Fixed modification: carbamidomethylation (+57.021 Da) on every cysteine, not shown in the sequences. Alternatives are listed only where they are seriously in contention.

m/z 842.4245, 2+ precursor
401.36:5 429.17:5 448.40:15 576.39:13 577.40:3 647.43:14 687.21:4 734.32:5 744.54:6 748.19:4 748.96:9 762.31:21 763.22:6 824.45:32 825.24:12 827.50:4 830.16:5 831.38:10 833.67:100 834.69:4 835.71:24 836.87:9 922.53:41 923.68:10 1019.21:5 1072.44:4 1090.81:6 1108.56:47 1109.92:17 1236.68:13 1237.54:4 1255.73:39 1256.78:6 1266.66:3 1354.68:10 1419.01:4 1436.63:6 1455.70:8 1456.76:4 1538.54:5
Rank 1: PMTVFWSSTAQSLTK, probability 99%
Mods: none; Molecular formula: C76H118N18O23S; Precursor error: +0.4 ppm
Fragment annotation: 833.67 [precursor-H2O++] | 1108.56 [y10] | 922.53 [y9] | 1255.73 [y11] | 835.71 [y8] | 762.31 [b6] | 448.40 [y4] | 647.43 [y6] | 576.39 [y5 or b5] | 1236.68 [b11] | 1354.68 [y12] | 831.38 [b7-H2O] | 923.68 [y9 isotope] | 836.87 [y8 isotope] | 1455.70 [y13] | 763.22 [b6 isotope] | 744.54 [b6-H2O] | 1256.78 [y11 isotope] | 1436.63 [b13] | 429.17 [b4] | 401.36 [a4] | 734.32 [a6] | 1456.76 [y13 isotope]

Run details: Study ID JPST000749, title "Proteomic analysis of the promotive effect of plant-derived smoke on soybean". The sample: organism: Glycine max (soybean). Proteins were digested with trypsin. Spectrometer: LTQ Orbitrap. Expect fragment mass errors of up to 0.5 m/z.